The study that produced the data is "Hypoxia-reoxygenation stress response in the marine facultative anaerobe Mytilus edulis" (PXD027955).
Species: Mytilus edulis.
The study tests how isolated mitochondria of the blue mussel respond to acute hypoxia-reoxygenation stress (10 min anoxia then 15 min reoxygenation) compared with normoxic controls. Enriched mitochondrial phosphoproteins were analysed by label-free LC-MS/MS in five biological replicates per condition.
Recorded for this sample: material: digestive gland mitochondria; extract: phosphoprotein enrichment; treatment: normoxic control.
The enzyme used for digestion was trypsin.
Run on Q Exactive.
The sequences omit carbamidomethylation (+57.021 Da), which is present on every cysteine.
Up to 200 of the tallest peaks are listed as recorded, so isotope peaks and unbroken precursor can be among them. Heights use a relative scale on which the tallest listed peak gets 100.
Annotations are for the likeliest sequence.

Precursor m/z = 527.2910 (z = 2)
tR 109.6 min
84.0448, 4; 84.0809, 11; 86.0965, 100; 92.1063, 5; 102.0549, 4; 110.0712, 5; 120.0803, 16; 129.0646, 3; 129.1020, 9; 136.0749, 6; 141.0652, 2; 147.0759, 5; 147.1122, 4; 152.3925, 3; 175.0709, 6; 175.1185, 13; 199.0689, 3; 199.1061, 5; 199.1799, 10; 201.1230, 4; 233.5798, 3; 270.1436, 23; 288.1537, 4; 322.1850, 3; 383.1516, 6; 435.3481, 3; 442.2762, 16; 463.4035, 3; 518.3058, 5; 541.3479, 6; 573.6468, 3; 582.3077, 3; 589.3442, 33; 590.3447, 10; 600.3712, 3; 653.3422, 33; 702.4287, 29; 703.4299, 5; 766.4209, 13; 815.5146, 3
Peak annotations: y1 at 175.1185, y2 at 322.1850, y4 at 582.3077, y5 at 653.3422, y6 at 766.4209, b2 at 175.0709, b3 at 288.1537, y4-CH4SO at 518.3058, y5-CH4SO at 589.3442, y6-CH4SO at 702.4287, y7-CH4SO at 815.5146, b3-H2O at 270.1436, a2 at 147.0759, internal-SL at 201.1230, Imm-L/I at 86.0965, Imm-F at 120.0803, y5-CH4SO M+1 at 590.3447, y6-CH4SO M+1 at 703.4299
Best candidate: SSLIAM[Oxidation]LFR - 0.99
Molecular formula: C47H80N12O13S; Calculated monoisotopic mass: 1052.5689 Da; Mass error: -1.3 ppm; Intensity explained: 73%; Cleavages seen: 6 of 8; Precursor neutral mass: 1052.567 Da